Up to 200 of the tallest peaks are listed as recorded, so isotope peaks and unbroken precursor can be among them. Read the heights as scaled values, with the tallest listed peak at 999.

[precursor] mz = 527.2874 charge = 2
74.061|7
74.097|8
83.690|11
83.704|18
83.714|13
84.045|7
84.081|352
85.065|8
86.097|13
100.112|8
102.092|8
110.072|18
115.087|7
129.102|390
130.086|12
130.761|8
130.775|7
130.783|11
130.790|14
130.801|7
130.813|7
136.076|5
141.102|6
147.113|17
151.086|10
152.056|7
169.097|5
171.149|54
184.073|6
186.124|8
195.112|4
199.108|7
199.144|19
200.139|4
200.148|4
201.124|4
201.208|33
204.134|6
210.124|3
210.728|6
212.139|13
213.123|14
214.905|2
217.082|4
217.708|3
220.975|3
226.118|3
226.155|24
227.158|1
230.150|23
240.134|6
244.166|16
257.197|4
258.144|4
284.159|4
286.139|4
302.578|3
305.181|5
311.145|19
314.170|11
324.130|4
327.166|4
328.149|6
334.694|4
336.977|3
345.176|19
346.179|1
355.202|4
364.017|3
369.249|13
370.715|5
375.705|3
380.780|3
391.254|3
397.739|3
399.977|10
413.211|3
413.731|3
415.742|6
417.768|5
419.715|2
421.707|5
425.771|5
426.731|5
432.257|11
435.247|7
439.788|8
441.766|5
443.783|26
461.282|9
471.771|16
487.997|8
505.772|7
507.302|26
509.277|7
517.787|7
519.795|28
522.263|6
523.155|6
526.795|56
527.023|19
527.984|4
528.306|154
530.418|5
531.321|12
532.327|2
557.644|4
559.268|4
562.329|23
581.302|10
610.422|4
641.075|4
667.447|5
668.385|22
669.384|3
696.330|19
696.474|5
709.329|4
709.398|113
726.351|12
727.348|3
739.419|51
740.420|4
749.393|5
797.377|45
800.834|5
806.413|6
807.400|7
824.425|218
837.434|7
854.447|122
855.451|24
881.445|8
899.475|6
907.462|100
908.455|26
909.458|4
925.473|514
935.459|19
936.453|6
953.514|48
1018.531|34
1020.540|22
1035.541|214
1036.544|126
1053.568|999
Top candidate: KTDFTRTGK (99%)
Modifications: none
Monoisotopic mass: 1052.5615 Da
Mass error: -1.1 ppm
Species: Homo sapiens
Order not fixed by the main ion series: none
Ion assignments:
immonium T 74.061
immonium K-NH3 84.081
y_1-H2O 129.102
y_1-NH3 130.086
y_1 147.113
y_2-H2O 186.124
y_2 204.134
b_2-H2O 212.139
b_2-NH3 213.123
b_2 230.150
y_3 305.181
b_3-H2O 327.166
b_3-NH3 328.149
b_3 345.176
b_3 M+1 346.179
y_6++ 355.202
y_4 461.282
y_5 562.329
y_6 709.398
b_6 749.393
y_7-H2O 806.413
y_7-NH3 807.400
y_7 824.425
b_8 907.462
y_8 925.473
prec 1053.568
Apparently also in the isolation window: VVDAHVREK/2 at m/z 526.80, with b_2 199.144, b_3 314.170, y_3 432.257, b_5 522.263, y_4 531.321, y_5 668.385, y_6 739.419, y_7 854.447, y_8 953.514

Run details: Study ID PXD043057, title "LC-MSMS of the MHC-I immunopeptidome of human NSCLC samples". The sample derives from Homo sapiens. The sample: material: lung tumor tissue; clinical group: non-small cell lung carcinoma; extract: MHC class I immunoprecipitation (W6/32), eluted peptides. No protease step here; the peptides were measured undigested. The mass spectrometer was orbitrap.